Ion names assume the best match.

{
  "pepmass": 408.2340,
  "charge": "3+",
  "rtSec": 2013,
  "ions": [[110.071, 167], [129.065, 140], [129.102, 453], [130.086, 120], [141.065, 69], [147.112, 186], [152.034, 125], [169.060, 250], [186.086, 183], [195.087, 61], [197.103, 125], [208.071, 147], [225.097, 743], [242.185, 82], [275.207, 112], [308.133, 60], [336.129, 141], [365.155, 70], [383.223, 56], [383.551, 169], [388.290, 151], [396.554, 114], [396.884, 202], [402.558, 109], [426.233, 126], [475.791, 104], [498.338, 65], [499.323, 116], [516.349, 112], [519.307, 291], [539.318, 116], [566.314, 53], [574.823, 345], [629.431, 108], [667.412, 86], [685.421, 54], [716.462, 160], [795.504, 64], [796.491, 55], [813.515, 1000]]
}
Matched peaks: {"Imm-H": 110.071, "y1-H2O": 129.102, "y1-NH3": 130.086, "y1": 147.112, "b2-NH3": 169.060, "b2": 186.086, "int(SH-CO)": 197.103, "int(SH)": 225.097, "int(LK)": 242.185, "y2": 275.207, "y3": 388.290, "precursor-NH3+++": 402.558, "int(PSLQ)": 426.233, "y8++": 475.791, "y4-H2O": 498.338, "y4-NH3": 499.323, "y4": 516.349, "y9++": 519.307, "int(PSLQL)": 539.318, "y10-NH3++": 574.823, "y5": 629.431, "int(PSLQLK)": 667.412, "y6": 716.462, "y7-H2O": 795.504, "y7-NH3": 796.491, "y7": 813.515}
ID: GQSHPSLQLKK (confidence 99%)
Calculated monoisotopic mass: 1221.6830 Da
Mass error: -2.3 ppm
Share of listed intensity explained: 79%
Bonds covered: 9 of 10
Protein match: Interleukin-37 (IL37, Q9NZH6)
Position in protein: 127-137
Protein's organism: Homo sapiens

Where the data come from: The sample under study is from Homo sapiens. The sample was digested using trypsin. Note that fragmentation was by HCD.